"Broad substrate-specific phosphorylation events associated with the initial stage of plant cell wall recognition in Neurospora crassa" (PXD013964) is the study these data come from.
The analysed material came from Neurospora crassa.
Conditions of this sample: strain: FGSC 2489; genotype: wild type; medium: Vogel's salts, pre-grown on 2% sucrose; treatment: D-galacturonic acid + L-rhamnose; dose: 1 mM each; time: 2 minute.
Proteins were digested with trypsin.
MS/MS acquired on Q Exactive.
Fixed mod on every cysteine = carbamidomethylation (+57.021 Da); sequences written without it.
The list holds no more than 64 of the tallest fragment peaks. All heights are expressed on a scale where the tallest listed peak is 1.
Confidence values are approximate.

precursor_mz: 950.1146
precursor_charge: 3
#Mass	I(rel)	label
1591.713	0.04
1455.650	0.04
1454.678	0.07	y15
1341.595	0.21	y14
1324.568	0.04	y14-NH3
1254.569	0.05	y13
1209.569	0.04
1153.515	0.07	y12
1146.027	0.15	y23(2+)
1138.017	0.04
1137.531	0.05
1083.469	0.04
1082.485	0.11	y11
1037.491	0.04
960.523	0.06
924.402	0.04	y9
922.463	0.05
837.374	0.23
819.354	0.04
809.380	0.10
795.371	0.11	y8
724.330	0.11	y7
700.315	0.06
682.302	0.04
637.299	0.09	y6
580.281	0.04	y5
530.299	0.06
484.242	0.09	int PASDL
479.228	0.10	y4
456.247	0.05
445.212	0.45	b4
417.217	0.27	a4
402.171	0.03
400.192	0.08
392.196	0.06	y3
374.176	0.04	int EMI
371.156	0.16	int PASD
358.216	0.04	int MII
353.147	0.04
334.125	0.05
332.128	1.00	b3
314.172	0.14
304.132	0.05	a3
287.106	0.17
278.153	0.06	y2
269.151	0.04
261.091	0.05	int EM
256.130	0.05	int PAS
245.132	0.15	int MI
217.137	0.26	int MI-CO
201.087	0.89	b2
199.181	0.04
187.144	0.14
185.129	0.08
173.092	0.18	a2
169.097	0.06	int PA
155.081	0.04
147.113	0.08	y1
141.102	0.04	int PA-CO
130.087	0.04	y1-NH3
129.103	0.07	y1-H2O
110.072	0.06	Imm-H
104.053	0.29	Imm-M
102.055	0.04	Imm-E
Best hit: AEMIIPASDLSEHISTAGTEASGTSNMK (confidence 0.99)
Modified residues: none; Formula: C117H194N32O46S2; Precursor error: -1.6 ppm; Share of listed intensity explained: 76%; Cleavages seen: 18 of 27; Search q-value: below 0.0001; Measured neutral mass: 2847.322 Da